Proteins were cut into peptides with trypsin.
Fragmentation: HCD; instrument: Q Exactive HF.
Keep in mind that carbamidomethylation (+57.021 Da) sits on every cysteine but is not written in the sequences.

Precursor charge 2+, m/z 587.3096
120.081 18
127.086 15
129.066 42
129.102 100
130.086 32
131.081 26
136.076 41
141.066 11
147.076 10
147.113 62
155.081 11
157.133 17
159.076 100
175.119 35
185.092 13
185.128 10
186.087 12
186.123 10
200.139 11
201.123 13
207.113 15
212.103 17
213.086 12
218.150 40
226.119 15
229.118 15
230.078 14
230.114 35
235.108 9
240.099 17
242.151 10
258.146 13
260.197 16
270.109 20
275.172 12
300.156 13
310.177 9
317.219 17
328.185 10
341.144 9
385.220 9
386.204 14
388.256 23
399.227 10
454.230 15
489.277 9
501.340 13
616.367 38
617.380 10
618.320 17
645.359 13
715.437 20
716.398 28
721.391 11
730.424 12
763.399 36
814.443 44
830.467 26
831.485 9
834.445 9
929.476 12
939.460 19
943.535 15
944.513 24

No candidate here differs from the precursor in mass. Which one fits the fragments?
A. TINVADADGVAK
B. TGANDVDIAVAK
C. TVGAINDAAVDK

B
A count of matched b and y ions gives 3 for A, 11 for B and 4 for C.

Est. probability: 99%
Identified fragments: 129.102 = y1-H2O; 130.086 = y1-NH3; 131.081 = a2; 141.066 = b2-H2O; 147.113 = y1; 159.076 = b2; 200.139 = y2-H2O; 201.123 = y2-NH3; 212.103 = b3-H2O; 218.150 = y2; 230.114 = b3; 242.151 = internal AVA; 300.156 = internal DIA; 317.219 = y3; 328.185 = internal VDI; 388.256 = y4; 399.227 = internal VDIA; 501.340 = y5; 616.367 = y6; 715.437 = y7; 830.467 = y8; 944.513 = y9